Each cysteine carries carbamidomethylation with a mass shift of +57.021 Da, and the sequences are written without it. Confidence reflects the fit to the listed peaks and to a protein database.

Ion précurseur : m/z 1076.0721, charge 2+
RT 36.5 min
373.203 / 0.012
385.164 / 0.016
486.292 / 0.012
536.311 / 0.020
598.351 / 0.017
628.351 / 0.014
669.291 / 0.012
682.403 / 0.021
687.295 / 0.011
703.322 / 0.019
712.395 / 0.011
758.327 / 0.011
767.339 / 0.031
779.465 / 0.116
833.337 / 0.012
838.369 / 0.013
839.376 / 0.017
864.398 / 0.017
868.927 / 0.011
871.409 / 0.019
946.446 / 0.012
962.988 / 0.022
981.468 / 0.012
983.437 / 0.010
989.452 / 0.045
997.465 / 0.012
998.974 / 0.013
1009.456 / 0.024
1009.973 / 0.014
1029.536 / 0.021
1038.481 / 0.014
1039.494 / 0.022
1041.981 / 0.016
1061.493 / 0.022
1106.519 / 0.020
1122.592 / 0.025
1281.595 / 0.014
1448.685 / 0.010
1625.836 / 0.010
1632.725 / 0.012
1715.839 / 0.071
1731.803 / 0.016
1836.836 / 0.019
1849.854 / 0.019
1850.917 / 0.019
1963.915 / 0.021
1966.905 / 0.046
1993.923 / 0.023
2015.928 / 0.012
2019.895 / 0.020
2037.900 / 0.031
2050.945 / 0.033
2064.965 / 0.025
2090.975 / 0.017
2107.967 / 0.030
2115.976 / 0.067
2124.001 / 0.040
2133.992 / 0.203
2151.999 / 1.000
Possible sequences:
#1 IIAGTAANM(+15.99)GIDIDPPVLEPK (prob. 0.90)
Modified residues: oxidation on M9; Calculated mass: 2150.1293 Da; Error: +0.2 ppm; Matched intensity: 10%; Bond coverage: 8 of 20; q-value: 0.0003; Protein match: Large ribosomal subunit protein uL11c (LOC107817411, A0A1S4CC61); Location: 192-212; Observed mass: 2150.130 Da
Labelled peaks: 779.47 (y(7)), 1122.59 (y(10)), 962.99 (y(19)++), 682.40 (y(6)), 1029.54 (b(11)), 598.35 (b(7)), 486.29 (y(4)), 373.20 (y(3)), 712.40 (b(8))

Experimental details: Sample: Nicotiana benthamiana. Recorded for this sample: material: leaf; treatment: TurboID-EYFP-p14 (bait); extract: streptavidin enrichment of biotinylated proteins; dose: 200 µM biotin; time: 40 h post-infiltration plus 6 h biotin; method: timsTOF Pro 2, DDA. The digest was prepared with trypsin.